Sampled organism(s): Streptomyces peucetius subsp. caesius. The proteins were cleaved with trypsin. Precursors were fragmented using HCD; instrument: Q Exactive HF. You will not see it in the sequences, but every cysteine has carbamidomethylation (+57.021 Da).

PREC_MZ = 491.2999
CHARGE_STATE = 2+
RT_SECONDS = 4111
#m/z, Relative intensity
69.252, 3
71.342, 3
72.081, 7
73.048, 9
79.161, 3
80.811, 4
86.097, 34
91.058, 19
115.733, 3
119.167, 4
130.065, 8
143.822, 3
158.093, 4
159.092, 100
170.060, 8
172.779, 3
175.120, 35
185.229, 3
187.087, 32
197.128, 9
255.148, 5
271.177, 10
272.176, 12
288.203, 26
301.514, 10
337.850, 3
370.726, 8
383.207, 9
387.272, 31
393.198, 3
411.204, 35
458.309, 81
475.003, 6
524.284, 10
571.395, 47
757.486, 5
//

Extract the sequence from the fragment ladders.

The precursor m/z of 491.2999 at charge 2+ translates to a neutral mass of 980.585 Da.

y ladder, read from the C-terminal end, beginning with water plus a proton (19.018):
y1 175.120: +156.102 = R
y2 288.203: +113.083 = L/I
y3 387.272: +99.069 = V
y4 458.309: +71.037 = A
y5 571.395: +113.086 = L/I
What is left from the last y ion to MH+: 410.20 = a gap (residues unknown)

Starting from a proton (1.007), the b series reads from the N-terminus:
b ion 411.204: +410.197 = a gap (residues unknown)
b ion 524.284: +113.080 = L/I

From these steps alone: (410.197 Da)LAVLR. L is written for L/I.

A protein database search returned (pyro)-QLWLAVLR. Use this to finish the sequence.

Gap 410.197 -> (pyro)-QLW (410.195)
The whole peptide comes to 980.581 Da, against 980.585 measured.

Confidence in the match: confident
Identified fragments: 72.081 = imm V; 86.097 = imm L/I; 158.093 = y1-NH3; 159.092 = imm W; 175.120 = y1; 197.128 = a2; 271.177 = y2-NH3; 288.203 = y2; 370.726 = y6-NH3(2+); 383.207 = a3; 387.272 = y3; 393.198 = b3-H2O; 411.204 = b3; 458.309 = y4; 524.284 = b4; 571.395 = y5